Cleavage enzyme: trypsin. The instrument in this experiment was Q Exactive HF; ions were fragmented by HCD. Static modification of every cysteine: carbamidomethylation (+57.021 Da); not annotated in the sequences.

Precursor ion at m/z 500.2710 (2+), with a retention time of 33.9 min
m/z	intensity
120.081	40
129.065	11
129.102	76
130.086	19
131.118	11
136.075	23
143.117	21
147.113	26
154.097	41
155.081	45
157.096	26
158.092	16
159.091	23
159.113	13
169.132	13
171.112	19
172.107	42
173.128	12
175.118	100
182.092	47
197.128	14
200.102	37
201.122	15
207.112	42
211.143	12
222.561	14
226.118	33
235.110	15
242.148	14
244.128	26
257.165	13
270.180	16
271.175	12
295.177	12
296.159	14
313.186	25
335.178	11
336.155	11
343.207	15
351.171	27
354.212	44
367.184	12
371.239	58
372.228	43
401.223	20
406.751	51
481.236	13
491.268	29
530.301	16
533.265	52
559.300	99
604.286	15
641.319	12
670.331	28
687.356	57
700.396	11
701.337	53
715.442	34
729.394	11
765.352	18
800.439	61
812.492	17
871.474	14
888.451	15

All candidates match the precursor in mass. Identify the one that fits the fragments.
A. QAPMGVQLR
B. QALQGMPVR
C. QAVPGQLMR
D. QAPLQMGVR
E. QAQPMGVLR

QALQGMPVR, listed as B. Match counts for b and y ions: 4 for A, 8 for B, 4 for C, 4 for D and 4 for E.

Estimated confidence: confident, 99%
Peak labels:
m/z 175.118: y1 +R
m/z 371.239: y3 +PV
m/z 559.300: y5 +GM
m/z 687.356: y6 +Q
m/z 800.439: y7 +L
m/z 871.474: y8 +A
m/z 200.102: b2 +QA
m/z 313.186: b3 +L
m/z 158.092: y1-NH3
m/z 354.212: y3-NH3
m/z 670.331: y6-NH3
m/z 182.092: b2-H2O
m/z 295.177: b3-H2O
m/z 296.159: b3-NH3
m/z 481.236: b5-NH3
m/z 172.107: a2
m/z 491.268: precursor-H2O^2+